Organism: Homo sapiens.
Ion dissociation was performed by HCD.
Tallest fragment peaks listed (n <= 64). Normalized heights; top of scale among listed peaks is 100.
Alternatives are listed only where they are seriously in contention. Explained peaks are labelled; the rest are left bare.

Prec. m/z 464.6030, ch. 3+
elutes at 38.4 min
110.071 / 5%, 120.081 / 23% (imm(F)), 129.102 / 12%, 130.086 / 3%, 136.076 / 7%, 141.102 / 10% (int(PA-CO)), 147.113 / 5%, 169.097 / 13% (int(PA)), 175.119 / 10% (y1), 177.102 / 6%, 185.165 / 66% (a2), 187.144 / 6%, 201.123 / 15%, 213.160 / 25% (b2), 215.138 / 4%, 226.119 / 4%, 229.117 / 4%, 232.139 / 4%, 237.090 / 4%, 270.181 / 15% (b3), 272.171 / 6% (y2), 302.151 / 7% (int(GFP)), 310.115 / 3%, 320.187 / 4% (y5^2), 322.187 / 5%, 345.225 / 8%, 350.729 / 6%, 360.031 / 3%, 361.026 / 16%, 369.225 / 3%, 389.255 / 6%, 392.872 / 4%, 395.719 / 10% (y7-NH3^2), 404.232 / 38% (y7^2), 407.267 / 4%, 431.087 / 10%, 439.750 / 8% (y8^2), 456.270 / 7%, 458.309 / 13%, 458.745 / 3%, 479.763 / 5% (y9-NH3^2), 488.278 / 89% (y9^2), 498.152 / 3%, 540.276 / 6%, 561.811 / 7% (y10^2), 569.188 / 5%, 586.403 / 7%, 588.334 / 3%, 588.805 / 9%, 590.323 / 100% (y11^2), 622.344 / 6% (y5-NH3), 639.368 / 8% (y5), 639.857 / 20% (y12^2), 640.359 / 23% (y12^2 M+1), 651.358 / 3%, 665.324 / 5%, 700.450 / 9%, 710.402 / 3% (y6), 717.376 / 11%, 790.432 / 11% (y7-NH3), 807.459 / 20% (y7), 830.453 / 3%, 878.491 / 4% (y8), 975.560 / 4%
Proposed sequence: IVGFPAPAPNRPR (confidence 99%)
Mods: none; Elemental formula: C64H102N20O15; Calculated mass: 1390.7834 Da; Intensity explained: 69%; Protein match: Sialidase-4 (NEU4, Q8WWR8); Location: 280-292; Species: Homo sapiens; Measured neutral mass: 1390.787 Da; Residues whose order the peaks leave open: P9-R11